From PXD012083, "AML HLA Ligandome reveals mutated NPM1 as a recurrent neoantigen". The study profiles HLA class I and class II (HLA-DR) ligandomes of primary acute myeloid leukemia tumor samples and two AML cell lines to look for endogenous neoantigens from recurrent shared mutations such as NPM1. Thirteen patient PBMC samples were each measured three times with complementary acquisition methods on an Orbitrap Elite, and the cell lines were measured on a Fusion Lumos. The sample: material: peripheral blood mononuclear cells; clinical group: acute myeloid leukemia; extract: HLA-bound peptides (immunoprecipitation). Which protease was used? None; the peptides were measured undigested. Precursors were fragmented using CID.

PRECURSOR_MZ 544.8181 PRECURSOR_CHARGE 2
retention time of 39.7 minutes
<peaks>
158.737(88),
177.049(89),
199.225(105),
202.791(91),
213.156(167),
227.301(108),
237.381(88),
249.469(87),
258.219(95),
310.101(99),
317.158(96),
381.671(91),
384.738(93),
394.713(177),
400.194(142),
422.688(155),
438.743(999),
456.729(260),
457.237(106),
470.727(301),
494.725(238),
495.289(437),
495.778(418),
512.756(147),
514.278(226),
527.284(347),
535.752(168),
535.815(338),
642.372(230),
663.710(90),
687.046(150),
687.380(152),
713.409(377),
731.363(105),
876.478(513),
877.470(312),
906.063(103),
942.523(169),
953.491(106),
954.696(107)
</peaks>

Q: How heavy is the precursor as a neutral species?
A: Neutral mass: 1087.622 Da; formula: (m/z − 1.00728) × 2.

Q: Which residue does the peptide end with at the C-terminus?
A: Lysine, i.e. K.

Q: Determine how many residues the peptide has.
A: The peptide has 9 residues.

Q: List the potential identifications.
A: VLYAKVHMK (99%)

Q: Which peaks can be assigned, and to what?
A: y4 at 514.278; y5 at 642.372; y6 at 713.409; y7 at 876.478; y7 2+ at 438.743; y8 2+ at 495.289; b2 at 213.156; b8 at 942.523; p-H2O 2+ at 535.815

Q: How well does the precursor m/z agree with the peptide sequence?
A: m/z (calc) = 544.8179; error = +0.4 ppm.

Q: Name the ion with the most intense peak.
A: The peak at m/z 438.743 is y7 2+: the last 7 residues (YAKVHMK), charge 2+.